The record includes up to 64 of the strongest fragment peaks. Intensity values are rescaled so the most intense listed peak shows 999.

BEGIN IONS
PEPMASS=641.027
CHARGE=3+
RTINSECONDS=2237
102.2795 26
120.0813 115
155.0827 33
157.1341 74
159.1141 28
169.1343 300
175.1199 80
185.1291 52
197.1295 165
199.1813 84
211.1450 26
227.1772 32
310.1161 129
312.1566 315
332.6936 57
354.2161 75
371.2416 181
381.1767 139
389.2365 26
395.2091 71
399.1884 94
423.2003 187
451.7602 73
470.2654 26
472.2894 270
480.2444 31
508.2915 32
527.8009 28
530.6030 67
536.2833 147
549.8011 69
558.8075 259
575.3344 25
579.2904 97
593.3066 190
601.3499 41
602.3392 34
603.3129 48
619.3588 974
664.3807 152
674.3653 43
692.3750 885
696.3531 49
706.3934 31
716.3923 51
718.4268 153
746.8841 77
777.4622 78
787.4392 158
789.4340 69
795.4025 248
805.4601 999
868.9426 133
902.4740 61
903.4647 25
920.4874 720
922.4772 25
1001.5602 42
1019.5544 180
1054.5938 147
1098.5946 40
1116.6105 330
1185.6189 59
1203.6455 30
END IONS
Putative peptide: GDHIIGVIPVDSVFTPVR [99%]
Mods: none | Theoretical neutral mass: 1920.0469 Da | Matched intensity: 80% | Bonds covered: 14 of 17 | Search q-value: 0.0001 | Precursor neutral mass: 1920.059 Da
Peak assignments: 120.08 is F immonium, 169.13 is internal-PV-CO, 175.12 is y1, 197.13 is internal-PV, 199.18 is internal-II-CO, 211.15 is internal-IP, 227.18 is internal-II, 310.12 is b3, 312.16 is internal-PVD, 354.22 is y3-NH3, 371.24 is y3, 399.19 is internal-PVDS, 423.20 is b4, 451.76 is b9++, 472.29 is y4, 508.29 is a5, 536.28 is b5, 549.80 is b11-H2O++, 558.81 is b11++, 593.31 is b6, 601.35 is y5-H2O, 619.36 is y5, 664.38 is a7, 674.37 is b7-H2O, 692.38 is b7, 716.39 is b14-H2O++, 718.43 is y6, 777.46 is a8, 805.46 is b8, 902.47 is y8-H2O, 903.46 is y8-NH3, 920.49 is y8, 1019.55 is y9, 1098.59 is b11-H2O, 1116.61 is b11, 1203.65 is b12

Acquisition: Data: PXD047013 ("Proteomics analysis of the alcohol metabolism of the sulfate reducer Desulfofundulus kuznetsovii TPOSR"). Taxonomy: Desulfofundulus sp. TPOSR. Recorded for this sample: strain: TPOSR (DSM 110707); genome: GCF_011393055.1; material: cells; treatment: lactate (20 mM) as electron donor; time: mid-exponential phase. For digestion, trypsin was used. Spectra were acquired by HCD fragmentation; the instrument was Orbitrap Exploris 480.